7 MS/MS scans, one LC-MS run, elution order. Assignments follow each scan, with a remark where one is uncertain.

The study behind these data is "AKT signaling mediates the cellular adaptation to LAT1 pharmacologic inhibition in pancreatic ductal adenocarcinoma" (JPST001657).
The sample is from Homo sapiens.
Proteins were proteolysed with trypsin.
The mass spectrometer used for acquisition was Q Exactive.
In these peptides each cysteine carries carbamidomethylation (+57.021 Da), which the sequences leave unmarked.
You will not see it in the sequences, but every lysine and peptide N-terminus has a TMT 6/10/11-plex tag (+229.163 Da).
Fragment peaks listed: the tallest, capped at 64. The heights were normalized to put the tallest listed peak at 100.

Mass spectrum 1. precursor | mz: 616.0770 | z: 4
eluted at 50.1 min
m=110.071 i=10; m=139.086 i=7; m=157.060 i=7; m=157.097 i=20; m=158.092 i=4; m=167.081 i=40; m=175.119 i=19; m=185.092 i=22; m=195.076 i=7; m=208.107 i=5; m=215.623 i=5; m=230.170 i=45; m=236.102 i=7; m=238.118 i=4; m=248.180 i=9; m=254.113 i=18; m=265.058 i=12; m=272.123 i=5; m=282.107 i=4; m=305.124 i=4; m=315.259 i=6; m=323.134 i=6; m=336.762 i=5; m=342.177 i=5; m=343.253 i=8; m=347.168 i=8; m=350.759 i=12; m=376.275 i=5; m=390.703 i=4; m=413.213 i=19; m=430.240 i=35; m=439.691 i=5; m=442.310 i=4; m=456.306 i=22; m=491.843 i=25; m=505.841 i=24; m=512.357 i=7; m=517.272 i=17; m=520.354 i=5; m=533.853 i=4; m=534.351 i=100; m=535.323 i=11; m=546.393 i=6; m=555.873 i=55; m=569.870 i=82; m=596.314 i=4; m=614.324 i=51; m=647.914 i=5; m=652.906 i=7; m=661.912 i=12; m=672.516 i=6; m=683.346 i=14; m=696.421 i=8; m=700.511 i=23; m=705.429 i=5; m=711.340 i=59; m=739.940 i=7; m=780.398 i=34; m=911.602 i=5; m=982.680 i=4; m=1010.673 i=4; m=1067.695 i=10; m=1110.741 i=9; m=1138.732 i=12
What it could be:
- LKPGGVGAPSSSSPS(ph)PSPSAR 99%
Explained intensity: 73%; Species: Homo sapiens; Observed mass: 2460.279 Da
Peak labels: 175.119 y1 +R, 430.240 y4 +PSA, 215.623 y4++, 517.272 y5 +S, 614.324 y6 +P, 439.691 y8++ +PS(ph), 343.253 b1 +L, 700.511 b2 +K, 350.759 b2++, 911.602 b5 +PGG, 456.306 b5++, 1010.673 b6 +V, 505.841 b6++, 1067.695 b7 +G, 534.351 b7++, 1138.732 b8 +A, 569.870 b8++, 661.912 b10++ +PS, 705.429 b11++ +S, 158.092 y1-NH3, 413.213 y4-NH3, 596.314 y6-H2O, 683.346 y7-H3PO4, 342.177 y7-H3PO4++, 780.398 y8-H3PO4, 390.703 y8-H3PO4++, 652.906 b10-H2O++, 696.421 b11-H2O++, 739.940 b12-H2O++, 315.259 a1, 672.516 a2, 982.680 a6, 1110.741 a8, 157.097 GV internal, 167.081 PS-H2O internal, 185.092 PS internal, 254.113 PSS-H2O internal, 265.058 PS(ph) internal, 272.123 PSS internal, 230.170 tag ion

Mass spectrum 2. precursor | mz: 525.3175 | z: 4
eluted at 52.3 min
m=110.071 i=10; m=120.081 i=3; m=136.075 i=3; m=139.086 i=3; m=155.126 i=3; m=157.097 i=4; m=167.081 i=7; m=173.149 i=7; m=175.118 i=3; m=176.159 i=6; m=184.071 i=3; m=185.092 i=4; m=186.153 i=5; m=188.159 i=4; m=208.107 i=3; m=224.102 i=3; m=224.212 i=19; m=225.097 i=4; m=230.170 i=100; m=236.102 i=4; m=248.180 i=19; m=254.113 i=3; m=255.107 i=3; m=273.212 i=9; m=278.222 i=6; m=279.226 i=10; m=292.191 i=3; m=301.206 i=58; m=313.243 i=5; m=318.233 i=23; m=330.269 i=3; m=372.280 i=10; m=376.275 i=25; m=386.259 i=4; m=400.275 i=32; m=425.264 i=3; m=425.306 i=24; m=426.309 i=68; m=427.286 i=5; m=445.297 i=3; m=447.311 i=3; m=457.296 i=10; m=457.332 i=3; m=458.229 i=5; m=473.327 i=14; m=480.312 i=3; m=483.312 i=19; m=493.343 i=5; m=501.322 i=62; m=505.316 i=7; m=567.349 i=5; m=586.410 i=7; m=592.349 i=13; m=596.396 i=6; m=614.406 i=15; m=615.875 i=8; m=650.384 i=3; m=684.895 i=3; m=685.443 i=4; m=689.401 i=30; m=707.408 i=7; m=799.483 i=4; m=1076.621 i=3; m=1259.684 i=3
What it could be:
- AVTIANS(-h2o)PSKPSEK 90%
Explained intensity: 63%; Species: Homo sapiens; Observed mass: 2097.241 Da
Peak labels: 376.275 y1 +K, 505.316 y2 +E, 592.349 y3 +S, 689.401 y4 +P, 567.349 y6++ +SK, 615.875 y7++ +P, 650.384 y8++ +S(-h2o), 707.408 y9++ +N, 301.206 b1 +A, 400.275 b2 +V, 501.322 b3 +T, 614.406 b4 +I, 685.443 b5 +A, 799.483 b6 +N, 483.312 b3-H2O, 596.396 b4-H2O, 273.212 a1, 372.280 a2, 473.327 a3, 586.410 a4, 139.086 S(-h2o)P-CO internal, 157.097 PS-CO internal, 167.081 S(-h2o)P internal, 184.071 NS(-h2o) internal, 185.092 PS internal, 236.102 S(-h2o)PS-H2O internal, 254.113 S(-h2o)PS internal, 255.107 ANS(-h2o) internal, 427.286 SK-H2O internal, 445.297 SK internal, 230.170 tag ion

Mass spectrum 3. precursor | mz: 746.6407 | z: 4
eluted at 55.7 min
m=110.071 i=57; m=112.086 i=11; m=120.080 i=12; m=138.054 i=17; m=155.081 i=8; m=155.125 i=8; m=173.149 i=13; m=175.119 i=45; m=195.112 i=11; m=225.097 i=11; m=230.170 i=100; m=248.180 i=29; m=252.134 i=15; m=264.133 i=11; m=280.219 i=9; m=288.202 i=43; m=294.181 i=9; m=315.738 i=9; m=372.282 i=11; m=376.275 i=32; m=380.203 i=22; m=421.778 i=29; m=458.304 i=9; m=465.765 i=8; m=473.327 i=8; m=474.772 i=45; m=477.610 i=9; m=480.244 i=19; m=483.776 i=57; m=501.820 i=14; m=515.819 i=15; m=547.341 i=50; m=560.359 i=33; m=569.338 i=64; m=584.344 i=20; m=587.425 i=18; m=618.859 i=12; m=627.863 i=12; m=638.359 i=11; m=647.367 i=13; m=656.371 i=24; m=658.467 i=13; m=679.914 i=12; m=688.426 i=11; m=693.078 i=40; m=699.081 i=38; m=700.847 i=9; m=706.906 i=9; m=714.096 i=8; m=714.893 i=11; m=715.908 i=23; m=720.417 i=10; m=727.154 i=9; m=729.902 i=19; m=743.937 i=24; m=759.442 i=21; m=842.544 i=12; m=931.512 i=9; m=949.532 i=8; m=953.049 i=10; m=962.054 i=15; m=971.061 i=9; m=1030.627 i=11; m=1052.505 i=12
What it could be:
- KAPSTSHSGFPPVAN(deam)GPRS(ph)PPSLR 85%
- none of these 15%
Explained intensity: 47%; Species: Homo sapiens; Observed mass: 2982.534 Da
Peak labels: 175.119 y1 +R, 288.202 y2 +L, 569.338 y5 +PPS, 587.425 b1 +K, 658.467 b2 +A, 842.544 b4 +PS, 421.778 b4++, 1030.627 b6 +TS, 515.819 b6++, 584.344 b7++ +H, 627.863 b8++ +S, 656.371 b9++ +G, 729.902 b10++ +F, 638.359 y6-H3PO4, 474.772 y9-H3PO4++, 618.859 b8-H2O++, 647.367 b9-H2O++, 294.181 PPV internal, 480.244 PPVAN(deam) internal, 110.071 imm H, 112.086 imm R-NH3, 120.080 imm F, 230.170 tag ion

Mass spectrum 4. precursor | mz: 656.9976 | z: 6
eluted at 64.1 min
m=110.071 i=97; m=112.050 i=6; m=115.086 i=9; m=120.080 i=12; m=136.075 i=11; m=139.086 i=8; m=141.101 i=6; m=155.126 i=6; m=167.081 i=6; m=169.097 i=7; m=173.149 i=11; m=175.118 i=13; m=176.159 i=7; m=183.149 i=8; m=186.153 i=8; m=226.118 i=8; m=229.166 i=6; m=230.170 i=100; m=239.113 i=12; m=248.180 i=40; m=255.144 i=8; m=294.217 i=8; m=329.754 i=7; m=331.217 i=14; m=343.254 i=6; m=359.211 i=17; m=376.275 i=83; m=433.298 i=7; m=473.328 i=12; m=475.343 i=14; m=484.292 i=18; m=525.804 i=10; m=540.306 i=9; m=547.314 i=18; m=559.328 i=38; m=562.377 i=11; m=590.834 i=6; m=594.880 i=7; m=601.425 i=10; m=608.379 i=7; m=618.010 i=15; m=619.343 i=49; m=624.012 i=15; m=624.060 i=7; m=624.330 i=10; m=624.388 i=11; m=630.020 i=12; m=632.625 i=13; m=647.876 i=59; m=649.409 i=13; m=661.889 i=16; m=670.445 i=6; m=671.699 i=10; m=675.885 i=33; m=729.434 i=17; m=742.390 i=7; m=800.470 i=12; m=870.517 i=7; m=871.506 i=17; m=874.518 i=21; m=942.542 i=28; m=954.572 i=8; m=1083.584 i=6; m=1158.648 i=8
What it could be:
- TIDLGAAAHY(ph)TGDKASPDQN(deam)ASTHTPQSSVK 25%
- TIDLGAAAHYTGDKAS(ph)PDQNASTHTPQSSVK selected as M+1 20%
- TIDLGAAAHY(ph)TGDKASPDQNASTHTPQSSVK selected as M+1 15%
- TIDLGAAAHYTGDKASPDQNASTHT(ph)PQSSVK selected as M+1 10%
- none of these 30%
Observed mass: 3935.942 Da
Peak labels (first sequence): 376.275 y1 +K, 475.343 y2 +V, 562.377 y3 +S, 649.409 y4 +S, 874.518 y6 +PQ, 331.217 b1 +T, 559.328 b3 +ID, 729.434 b5 +LG, 800.470 b6 +A, 871.506 b7 +A, 942.542 b8 +A, 540.306 b9++ +H, 110.071 imm H, 136.075 imm Y, 230.170 tag ion

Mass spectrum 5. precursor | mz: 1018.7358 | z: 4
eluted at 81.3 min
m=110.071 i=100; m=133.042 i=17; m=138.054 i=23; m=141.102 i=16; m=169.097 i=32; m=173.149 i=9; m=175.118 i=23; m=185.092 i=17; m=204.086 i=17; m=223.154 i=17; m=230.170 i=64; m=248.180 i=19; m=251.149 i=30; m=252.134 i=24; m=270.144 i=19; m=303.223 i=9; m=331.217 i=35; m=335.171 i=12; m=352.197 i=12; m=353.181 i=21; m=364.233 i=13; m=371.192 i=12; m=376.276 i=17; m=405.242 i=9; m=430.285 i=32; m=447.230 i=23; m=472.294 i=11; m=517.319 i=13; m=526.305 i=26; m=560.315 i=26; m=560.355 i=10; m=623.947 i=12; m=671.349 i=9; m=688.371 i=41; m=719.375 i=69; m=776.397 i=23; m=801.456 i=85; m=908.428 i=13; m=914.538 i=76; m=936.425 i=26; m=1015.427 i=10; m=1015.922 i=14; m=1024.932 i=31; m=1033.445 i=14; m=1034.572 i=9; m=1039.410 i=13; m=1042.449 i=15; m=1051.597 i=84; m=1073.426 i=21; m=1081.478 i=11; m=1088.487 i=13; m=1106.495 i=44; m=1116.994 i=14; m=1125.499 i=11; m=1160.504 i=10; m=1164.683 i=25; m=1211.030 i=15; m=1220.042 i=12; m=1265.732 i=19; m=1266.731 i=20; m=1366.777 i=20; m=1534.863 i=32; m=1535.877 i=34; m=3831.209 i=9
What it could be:
- TVSSDGCST(ph)PSREEGGCSLASTPATTLHLLQLSGQR selected as M+2 50%
- TVSSDGCS(ph)TPSREEGGCSLASTPATTLHLLQLSGQR selected as M+2 30%
- TVSSDGCSTPSREEGGCS(ph)LASTPATTLHLLQLSGQR selected as M+2 10%
- TVSSDGCSTPS(ph)REEGGCSLASTPATTLHLLQLSGQR selected as M+2 5%
Species: Homo sapiens; Observed mass: 4070.914 Da (M+2 peak)
Peak labels (first sequence): 175.118 y1 +R, 447.230 y4 +SGQ, 560.315 y5 +L, 688.371 y6 +Q, 801.456 y7 +L, 914.538 y8 +L, 1051.597 y9 +H, 526.305 y9++, 1164.683 y10 +L, 1265.732 y11 +T, 1366.777 y12 +T, 1534.863 y14 +PA, 331.217 b1 +T, 430.285 b2 +V, 517.319 b3 +S, 719.375 b5 +SD, 776.397 b6 +G, 936.425 b7 +C, 671.349 y6-NH3, 1034.572 y9-NH3, 1106.495 b9-H3PO4, 1033.445 b18-H3PO4++, 1073.426 b18-H2O++, 1125.499 b20-H3PO4++, 303.223 a1, 908.428 a7, 141.102 PA-CO internal, 169.097 PA internal, 185.092 PS internal, 223.154 LH-CO internal, 251.149 LH internal, 252.134 TPA-H2O internal, 270.144 TPA internal, 352.197 TLH internal, 364.233 LHL internal, 371.192 TPAT internal, 110.071 imm H, 133.042 imm C(cam), 230.170 tag ion, 1266.731 y11 isotope, 1535.877 y14 isotope

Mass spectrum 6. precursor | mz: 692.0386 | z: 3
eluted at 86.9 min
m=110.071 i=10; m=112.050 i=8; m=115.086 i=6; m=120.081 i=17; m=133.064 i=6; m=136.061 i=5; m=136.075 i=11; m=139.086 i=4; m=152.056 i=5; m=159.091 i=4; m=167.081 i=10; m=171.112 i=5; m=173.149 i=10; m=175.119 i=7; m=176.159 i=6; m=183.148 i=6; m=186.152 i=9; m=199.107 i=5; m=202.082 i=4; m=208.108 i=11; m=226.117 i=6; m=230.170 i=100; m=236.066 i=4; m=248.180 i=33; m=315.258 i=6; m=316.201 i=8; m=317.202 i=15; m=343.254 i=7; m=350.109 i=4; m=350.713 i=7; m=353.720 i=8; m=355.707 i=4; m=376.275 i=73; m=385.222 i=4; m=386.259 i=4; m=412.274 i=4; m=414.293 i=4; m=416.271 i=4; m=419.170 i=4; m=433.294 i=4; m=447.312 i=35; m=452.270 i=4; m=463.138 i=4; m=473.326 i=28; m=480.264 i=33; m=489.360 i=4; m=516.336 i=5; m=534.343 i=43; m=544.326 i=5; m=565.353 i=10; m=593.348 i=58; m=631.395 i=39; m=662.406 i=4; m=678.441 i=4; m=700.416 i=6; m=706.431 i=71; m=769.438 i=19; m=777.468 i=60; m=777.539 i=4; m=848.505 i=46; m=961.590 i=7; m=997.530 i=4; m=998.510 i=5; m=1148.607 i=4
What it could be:
- SYLLAALGGNSS(ph)PSAK 95%
Explained intensity: 68%; Species: Homo sapiens; Observed mass: 2073.094 Da
Peak labels: 376.275 y1 +K, 447.312 y2 +A, 534.343 y3 +S, 631.395 y4 +P, 316.201 y4++, 317.202 b1 +S, 480.264 b2 +Y, 593.348 b3 +L, 706.431 b4 +L, 777.468 b5 +A, 848.505 b6 +A, 961.590 b7 +L, 516.336 y3-H2O, 700.416 y5-H3PO4, 350.713 y5-H3PO4++, 452.270 a2, 565.353 a3, 678.441 a4, 171.112 LG internal, 202.082 NS internal, 136.075 imm Y, 230.170 tag ion

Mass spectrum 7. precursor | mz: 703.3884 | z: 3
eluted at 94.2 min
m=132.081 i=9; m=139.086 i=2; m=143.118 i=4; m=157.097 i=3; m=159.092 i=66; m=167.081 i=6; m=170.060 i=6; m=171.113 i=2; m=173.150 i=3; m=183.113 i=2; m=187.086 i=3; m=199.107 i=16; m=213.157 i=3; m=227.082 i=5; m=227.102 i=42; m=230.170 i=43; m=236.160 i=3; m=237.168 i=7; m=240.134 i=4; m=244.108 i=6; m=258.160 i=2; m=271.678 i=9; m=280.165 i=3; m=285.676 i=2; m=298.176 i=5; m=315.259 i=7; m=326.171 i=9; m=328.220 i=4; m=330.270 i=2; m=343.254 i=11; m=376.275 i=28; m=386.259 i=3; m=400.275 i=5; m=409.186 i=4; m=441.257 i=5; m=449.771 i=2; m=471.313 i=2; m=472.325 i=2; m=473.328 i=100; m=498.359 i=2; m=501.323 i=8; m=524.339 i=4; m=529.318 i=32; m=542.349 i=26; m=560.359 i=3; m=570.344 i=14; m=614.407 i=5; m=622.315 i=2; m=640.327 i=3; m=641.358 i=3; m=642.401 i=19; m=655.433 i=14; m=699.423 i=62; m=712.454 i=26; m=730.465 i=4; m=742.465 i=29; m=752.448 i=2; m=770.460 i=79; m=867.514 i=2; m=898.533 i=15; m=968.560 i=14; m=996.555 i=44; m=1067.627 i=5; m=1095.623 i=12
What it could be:
- LAGASPATVAAAAAGS(ph)GPK selected as M+2 35%
- none of these 65%
Observed mass: 2107.143 Da (M+2 peak)
Peak labels: 376.275 y1 +K, 473.328 y2 +P, 237.168 y2++, 343.254 b1 +L, 471.313 b3 +AG, 542.349 b4 +A, 524.339 b4-H2O, 315.259 a1, 230.170 tag ion